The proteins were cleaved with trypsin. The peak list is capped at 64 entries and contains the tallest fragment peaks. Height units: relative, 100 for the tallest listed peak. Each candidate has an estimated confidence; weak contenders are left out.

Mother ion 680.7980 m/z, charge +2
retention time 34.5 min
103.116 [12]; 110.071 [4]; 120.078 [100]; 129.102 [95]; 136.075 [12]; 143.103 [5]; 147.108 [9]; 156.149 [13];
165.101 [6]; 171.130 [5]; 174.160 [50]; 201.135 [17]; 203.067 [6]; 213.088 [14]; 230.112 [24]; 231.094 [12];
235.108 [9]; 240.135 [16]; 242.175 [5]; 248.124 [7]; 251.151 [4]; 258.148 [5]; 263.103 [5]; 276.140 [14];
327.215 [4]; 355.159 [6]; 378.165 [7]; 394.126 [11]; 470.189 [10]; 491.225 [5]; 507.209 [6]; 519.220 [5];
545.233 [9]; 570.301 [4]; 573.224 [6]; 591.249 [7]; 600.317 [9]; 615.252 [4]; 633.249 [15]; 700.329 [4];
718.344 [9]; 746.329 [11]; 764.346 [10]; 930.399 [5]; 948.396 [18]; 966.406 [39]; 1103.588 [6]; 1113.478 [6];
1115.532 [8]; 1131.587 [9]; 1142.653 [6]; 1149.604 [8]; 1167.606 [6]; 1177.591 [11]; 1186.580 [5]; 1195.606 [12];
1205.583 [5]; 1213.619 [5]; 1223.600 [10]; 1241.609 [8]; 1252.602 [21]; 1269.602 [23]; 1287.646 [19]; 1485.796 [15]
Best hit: EKDDYLSDFQT
Estimated confidence: 85%
Next best: something else (15%)
Molecular formula: C59H85N13O24
Theoretical neutral mass: 1359.5830 Da
Precursor mass error: -1.2 ppm
Intensity explained: 24%
Bonds covered: 4 of 10
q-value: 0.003
Observed mass: 1359.581 Da
Peak assignments: 136.075 -> Imm-Y, 230.112 -> y2-H2O, 240.135 -> b2-H2O, 248.124 -> y2, 258.148 -> b2, 355.159 -> b3-H2O, 378.165 -> y3-NH3, 394.126 -> int(DDY), 470.189 -> b4-H2O, 507.209 -> int(DDYL), 633.249 -> b5-H2O, 746.329 -> b6-H2O, 764.346 -> b6, 948.396 -> b8-H2O, 966.406 -> b8, 1113.478 -> b9